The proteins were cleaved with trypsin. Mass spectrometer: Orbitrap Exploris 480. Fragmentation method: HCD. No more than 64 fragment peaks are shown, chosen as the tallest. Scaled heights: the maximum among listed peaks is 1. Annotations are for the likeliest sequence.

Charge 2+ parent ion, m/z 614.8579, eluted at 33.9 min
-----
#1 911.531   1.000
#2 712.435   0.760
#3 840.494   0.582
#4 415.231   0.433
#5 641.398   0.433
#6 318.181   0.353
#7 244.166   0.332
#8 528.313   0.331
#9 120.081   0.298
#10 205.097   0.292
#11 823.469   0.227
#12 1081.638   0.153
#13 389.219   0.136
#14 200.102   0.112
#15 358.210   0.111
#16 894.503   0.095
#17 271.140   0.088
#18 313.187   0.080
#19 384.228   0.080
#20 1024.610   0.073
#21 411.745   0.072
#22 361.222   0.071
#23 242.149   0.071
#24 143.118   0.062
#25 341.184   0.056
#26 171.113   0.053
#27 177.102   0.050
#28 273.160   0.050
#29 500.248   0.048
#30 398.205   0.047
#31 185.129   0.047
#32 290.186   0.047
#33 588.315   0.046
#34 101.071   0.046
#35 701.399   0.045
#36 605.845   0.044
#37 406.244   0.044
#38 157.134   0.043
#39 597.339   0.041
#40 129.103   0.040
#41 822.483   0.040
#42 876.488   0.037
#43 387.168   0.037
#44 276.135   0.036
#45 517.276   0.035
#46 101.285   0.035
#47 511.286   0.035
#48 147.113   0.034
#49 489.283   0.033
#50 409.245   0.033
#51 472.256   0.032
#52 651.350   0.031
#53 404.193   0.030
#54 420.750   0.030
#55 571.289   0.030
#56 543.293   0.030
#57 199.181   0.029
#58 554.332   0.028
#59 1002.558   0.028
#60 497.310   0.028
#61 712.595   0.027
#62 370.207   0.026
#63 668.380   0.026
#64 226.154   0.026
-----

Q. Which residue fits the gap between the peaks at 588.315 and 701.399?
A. It works out to 113.084, which fits leucine or isoleucine (L/I) (residue mass 113.084).

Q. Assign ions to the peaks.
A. imm. Q at 101.071 | imm. F at 120.081 | y1-H2O at 129.103 | int GI-CO at 143.118 | y1 at 147.113 | int IA-CO at 157.134 | int GI at 171.113 | a2 at 177.102 | int IA at 185.129 | int AQ at 200.102 | b2 at 205.097 | y2-H2O at 226.154 | int GIA at 242.149 | y2 at 244.166 | int AQA at 271.140 | a3 at 290.186 | int IAQ at 313.187 | b3 at 318.181 | y3-NH3 at 341.184 | y3 at 358.210 | a4 at 361.222 | int GIAQ at 370.207 | b4 at 389.219 | y4-NH3 at 398.205 | y4 at 415.231 | y8²⁺ at 420.750 | a5 at 489.283 | b5-NH3 at 500.248 | y5-NH3 at 511.286 | b5 at 517.276 | y5 at 528.313 | b6-NH3 at 571.289 | b6 at 588.315 | prec-H2O²⁺ at 605.845 | y6 at 641.398 | b7 at 701.399 | y7 at 712.435 | y8-NH3 at 823.469 | y8 at 840.494 | y9-NH3 at 894.503 | y9 at 911.531 | y10 at 1024.610 | y11 at 1081.638

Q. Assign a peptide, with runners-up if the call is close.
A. FGIAQALIGNPK (confidence 99%)

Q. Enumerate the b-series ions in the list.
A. b2, b3, b4, b5, b6 and b7.